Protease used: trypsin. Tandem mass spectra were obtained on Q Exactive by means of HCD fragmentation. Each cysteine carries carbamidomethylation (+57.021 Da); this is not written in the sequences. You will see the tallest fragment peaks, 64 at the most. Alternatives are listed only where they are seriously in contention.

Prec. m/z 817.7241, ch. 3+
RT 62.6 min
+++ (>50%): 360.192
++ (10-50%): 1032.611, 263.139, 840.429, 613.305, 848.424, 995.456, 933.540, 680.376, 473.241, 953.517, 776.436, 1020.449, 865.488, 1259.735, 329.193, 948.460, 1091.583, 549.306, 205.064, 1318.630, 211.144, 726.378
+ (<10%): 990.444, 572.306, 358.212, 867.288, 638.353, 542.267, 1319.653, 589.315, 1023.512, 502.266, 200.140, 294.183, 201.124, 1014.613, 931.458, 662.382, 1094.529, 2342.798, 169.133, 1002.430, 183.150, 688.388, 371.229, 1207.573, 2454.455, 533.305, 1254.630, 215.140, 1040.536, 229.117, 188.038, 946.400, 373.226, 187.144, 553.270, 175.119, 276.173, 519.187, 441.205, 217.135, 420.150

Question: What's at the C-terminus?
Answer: Lysine, i.e. K.

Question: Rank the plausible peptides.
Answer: GM[Oxidation]GEQPFKELYDSLNLAM[Oxidation]TFK (prob. 0.99)

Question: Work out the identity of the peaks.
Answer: y7 840.429; y5 613.305; y8 953.517; y7-CH4SO 776.436; b9 1020.449; y5-CH4SO 549.306; b2 205.064; y11 1318.630; y6 726.378; y4 542.267; y9-NH3 1023.512; y2 294.183; b9-H2O 1002.430; y11-CH4SO 1254.630; y9 1040.536; y2-H2O 276.173; b5 519.187

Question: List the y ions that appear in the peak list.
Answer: y2, y4, y5, y6, y7, y8, y9 and y11.

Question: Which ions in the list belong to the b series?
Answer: b2, b5 and b9.

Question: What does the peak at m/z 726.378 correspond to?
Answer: At m/z 726.378: y6, corresponding to the last 6 residues (LAMTFK), charge 1+.